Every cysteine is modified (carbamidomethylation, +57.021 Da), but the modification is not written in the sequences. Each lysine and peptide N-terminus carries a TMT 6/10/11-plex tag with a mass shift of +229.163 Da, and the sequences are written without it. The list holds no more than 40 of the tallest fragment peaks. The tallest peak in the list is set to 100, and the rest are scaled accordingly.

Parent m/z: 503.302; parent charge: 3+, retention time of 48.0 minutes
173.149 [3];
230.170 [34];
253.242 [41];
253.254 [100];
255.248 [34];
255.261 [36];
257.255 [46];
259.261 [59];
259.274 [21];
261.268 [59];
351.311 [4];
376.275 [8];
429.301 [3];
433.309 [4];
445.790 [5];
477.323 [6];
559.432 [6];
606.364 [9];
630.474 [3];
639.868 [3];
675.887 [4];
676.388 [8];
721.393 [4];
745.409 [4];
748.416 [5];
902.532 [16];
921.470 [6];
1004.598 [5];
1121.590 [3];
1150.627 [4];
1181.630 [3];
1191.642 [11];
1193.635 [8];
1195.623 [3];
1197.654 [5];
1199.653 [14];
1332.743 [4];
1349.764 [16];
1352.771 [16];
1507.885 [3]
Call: KAEDETK
P(correct): 90%
Modified residues: only the fixed ones; Theoretical neutral mass: 1506.8862 Da; Intensity explained: 15%; Bond coverage: 5 of 6; Observed mass: 1506.884 Da
Peak identities: tag ion (230.170); y1 (376.275); y2 (477.323); a1 (559.432); y3 (606.364); a2 (630.474); y4 (721.393); b4 (902.532); y6 (921.470); precursor (1507.885)

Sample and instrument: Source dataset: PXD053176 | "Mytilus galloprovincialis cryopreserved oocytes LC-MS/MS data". Organism(s): Mytilus galloprovincialis. The sample: material: oocytes; multiplexed conditions: seawater control, DMSO 1.5 M, ethylene glycol 1.5 M, each cryoprotectant with flash freezing or monitored slow freezing; fraction: 3. Proteins were cut into peptides with trypsin. Instrument = LTQ Orbitrap Elite.